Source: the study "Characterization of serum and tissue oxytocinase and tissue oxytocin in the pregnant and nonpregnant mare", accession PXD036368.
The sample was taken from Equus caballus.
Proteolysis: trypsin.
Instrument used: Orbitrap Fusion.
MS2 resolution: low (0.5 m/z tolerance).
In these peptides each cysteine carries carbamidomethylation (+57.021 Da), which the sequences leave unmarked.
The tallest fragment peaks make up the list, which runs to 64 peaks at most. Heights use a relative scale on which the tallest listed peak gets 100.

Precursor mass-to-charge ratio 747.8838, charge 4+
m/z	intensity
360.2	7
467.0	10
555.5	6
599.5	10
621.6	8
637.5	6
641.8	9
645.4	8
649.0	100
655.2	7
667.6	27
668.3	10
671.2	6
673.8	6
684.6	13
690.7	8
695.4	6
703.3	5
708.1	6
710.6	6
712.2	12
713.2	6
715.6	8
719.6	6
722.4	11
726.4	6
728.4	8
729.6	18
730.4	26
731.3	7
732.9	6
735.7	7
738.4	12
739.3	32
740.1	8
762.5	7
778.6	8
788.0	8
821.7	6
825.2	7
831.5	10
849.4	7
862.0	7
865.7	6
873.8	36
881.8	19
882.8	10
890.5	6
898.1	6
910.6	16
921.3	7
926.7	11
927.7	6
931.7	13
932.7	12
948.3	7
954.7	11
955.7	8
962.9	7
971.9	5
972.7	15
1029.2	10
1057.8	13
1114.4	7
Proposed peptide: KIEPELDGSSAVTSHDSSTN[Deamidated]GLINFIKK
Assignment confidence: favoured, 75%
Competing matches: none
Interpreted peaks:
467.0  y8++
645.4  y18+++
708.1  b14++
710.6  b6
722.4  y21+++
762.5  y6
788.0  y14++
831.5  y15++
873.8  y25+++
881.8  y16++
931.7  y17++
1029.2  b20++
1057.8  b21++